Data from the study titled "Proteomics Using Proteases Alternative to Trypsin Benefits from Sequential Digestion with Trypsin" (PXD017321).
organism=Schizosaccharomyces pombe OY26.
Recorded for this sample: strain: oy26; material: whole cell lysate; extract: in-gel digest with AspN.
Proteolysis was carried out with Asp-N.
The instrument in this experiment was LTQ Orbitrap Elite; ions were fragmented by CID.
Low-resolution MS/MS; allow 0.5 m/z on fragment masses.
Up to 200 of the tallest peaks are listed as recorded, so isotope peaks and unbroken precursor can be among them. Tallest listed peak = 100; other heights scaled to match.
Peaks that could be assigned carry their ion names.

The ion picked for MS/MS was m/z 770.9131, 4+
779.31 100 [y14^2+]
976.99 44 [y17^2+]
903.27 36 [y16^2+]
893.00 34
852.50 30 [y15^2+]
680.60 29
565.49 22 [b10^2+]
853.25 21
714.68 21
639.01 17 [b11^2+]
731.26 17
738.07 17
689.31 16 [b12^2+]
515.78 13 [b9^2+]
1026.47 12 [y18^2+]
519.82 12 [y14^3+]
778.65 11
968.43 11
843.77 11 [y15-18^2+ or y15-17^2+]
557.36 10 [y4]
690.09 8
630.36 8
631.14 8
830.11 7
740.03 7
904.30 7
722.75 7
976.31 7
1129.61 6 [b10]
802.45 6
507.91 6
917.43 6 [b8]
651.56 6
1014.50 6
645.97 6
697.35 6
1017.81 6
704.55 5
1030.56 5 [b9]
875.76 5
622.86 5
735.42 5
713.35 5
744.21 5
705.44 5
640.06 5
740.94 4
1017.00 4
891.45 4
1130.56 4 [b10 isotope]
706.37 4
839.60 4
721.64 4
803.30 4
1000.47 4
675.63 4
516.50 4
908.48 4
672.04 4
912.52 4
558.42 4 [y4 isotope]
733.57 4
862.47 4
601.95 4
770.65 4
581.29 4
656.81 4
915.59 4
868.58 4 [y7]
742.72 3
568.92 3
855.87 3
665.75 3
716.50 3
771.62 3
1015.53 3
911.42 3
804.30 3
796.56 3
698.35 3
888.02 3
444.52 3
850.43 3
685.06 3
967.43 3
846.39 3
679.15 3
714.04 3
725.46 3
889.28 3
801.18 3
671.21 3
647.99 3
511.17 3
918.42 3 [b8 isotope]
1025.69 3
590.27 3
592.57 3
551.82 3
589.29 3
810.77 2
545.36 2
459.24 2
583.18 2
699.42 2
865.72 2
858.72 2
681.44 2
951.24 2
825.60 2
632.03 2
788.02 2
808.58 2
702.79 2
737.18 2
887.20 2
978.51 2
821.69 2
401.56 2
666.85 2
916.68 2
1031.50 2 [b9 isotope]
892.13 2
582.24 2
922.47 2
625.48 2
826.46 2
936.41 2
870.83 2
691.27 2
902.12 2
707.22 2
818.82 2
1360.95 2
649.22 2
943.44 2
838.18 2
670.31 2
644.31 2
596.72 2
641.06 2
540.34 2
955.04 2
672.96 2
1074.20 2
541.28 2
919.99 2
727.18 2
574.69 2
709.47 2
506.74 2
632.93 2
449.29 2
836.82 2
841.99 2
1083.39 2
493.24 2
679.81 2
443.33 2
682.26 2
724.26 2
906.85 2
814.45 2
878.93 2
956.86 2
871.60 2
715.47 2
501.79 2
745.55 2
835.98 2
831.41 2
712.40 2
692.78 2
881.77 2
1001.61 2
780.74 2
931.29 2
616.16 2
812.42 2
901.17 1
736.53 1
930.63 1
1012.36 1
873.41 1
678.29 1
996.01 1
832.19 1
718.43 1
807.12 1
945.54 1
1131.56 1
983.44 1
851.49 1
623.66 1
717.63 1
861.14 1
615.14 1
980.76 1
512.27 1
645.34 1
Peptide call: DPSYRGQILVFTFPTVGNYGVPDRRIL
Chance of being right: 99%
Molecular formula: C142H218N38O39 | Calculated mass: 3079.6243 Da | Precursor mass error: -0.3 ppm | Explained intensity: 36% | From protein: Multifunctional protein ura1 (ura1, Q09794) | Species: Schizosaccharomyces pombe | Precursor neutral mass: 3079.623 Da